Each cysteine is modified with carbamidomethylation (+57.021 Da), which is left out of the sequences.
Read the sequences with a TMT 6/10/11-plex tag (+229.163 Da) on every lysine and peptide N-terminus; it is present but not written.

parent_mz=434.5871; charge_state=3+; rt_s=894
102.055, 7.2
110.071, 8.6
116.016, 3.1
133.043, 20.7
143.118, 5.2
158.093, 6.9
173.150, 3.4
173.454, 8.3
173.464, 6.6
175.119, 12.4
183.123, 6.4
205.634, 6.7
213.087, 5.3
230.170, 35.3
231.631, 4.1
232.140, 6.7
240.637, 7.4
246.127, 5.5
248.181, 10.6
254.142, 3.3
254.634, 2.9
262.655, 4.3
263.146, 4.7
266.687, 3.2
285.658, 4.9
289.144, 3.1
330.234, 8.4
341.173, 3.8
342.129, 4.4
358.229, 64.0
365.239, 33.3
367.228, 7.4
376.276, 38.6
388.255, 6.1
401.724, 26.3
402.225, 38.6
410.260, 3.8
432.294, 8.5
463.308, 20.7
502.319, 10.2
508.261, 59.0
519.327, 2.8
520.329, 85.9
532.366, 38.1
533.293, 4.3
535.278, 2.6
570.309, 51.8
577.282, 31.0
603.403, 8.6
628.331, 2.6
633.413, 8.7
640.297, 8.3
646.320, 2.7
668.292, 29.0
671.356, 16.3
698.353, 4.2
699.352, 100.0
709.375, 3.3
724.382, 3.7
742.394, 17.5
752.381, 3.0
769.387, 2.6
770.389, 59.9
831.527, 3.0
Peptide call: QPDEAVGK, probability 0.99
Calculated mass: 1300.7393 Da
Intensity explained: 45%
Source protein: A-kinase anchor protein 4 (AKAP4, Q5JQC9)
Location: 833-840
Species: Homo sapiens
Order taken from the database: P2-D3, V6-G7
Peak identities:
699.352,b(4)
358.229,b(1)
770.389,b(5)
570.309,b(3)
376.276,y(1)
532.366,y(3)
230.170,tag ion
742.394,a(5)
671.356,a(4)
603.403,y(4)
330.234,a(1)
102.055,immonium E
342.129,int PDE
266.687,y(3)(2+)
752.381,b(5)-H2O

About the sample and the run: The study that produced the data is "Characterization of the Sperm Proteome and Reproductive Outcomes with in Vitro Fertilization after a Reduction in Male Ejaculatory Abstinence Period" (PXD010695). The sample analysed here came from Homo sapiens. Experimental condition: material: sperm from semen; clinical group: normal. The sample was digested using trypsin. Run on Orbitrap Fusion, fragmented with HCD.